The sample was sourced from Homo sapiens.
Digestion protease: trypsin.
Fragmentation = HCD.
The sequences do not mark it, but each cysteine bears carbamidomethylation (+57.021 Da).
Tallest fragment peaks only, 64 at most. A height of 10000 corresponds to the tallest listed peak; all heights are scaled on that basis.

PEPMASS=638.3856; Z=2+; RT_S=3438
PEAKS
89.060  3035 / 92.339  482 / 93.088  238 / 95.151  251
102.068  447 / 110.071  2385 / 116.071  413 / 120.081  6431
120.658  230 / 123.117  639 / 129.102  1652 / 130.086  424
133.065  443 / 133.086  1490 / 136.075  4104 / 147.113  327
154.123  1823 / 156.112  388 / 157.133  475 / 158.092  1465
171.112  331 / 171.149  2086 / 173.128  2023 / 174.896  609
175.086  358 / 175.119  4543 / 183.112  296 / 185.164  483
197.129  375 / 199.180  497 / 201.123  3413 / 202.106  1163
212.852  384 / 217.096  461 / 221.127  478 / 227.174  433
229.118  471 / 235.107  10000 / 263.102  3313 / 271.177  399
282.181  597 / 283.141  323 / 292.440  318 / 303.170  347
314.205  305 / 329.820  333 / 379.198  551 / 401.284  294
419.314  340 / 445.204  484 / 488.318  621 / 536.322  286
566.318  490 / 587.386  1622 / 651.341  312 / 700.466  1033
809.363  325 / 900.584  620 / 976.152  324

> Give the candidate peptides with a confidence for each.
DFLSLIVSILR [99%]

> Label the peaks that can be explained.
m/z 120.081: F immonium
m/z 158.092: y1-NH3
m/z 173.128: internal-LS-CO
m/z 175.119: y1
m/z 183.112: internal-LS-H2O
m/z 199.180: internal-LI-CO
m/z 201.123: internal-LS
m/z 227.174: internal-LI
m/z 235.107: a2
m/z 263.102: b2
m/z 271.177: y2-NH3
m/z 314.205: internal-LSL
m/z 401.284: y3
m/z 445.204: b4-H2O
m/z 488.318: y4
m/z 587.386: y5
m/z 700.466: y6
m/z 900.584: y8

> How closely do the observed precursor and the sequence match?
Calculation gives m/z 638.3872, hence an error of -2.5 ppm.

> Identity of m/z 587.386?
The peak at m/z 587.386 is the ion y5, which here means the last 5 residues (VSILR), charge 1+.